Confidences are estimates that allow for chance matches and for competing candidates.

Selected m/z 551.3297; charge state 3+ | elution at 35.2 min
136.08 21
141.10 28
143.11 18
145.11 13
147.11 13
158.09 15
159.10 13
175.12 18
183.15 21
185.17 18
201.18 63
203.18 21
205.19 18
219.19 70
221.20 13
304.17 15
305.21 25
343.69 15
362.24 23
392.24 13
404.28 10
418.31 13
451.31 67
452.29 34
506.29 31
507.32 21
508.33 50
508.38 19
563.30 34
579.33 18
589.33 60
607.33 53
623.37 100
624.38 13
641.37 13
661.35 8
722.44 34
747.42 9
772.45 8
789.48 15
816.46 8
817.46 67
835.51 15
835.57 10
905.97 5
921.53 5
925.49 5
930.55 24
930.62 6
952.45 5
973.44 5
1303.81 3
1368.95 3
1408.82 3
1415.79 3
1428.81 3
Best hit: [+304.2054]-SNTPILVDGK[+304.2054]
Assignment confidence: 0.99
PTMs: an iTRAQ 8-plex tag on the N-terminus and an iTRAQ 8-plex tag on K10
Formula: C59[13C]14H126N18[15N]2O22
Calculated monoisotopic mass: 1650.9766 Da
Mass error: -5.6 ppm
Matched intensity: 42%
Bond coverage: 8 of 9
Taxon: Homo sapiens
Residues whose order the peaks leave open: P4-I5
Fragment annotation: 392.24 b1; 451.31 y1; 506.29 b2; 508.33 y2; 589.33 b3-H2O; 607.33 b3; 623.37 y3; 722.44 y4; 817.46 b5; 835.51 y5; 930.55 b6

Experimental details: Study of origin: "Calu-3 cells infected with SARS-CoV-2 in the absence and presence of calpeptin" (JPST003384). The sample comes from Homo sapiens. Sample conditions: strain: Calu-3; material: cells. The protease here was trypsin. The spectra were recorded on TripleTOF 5600.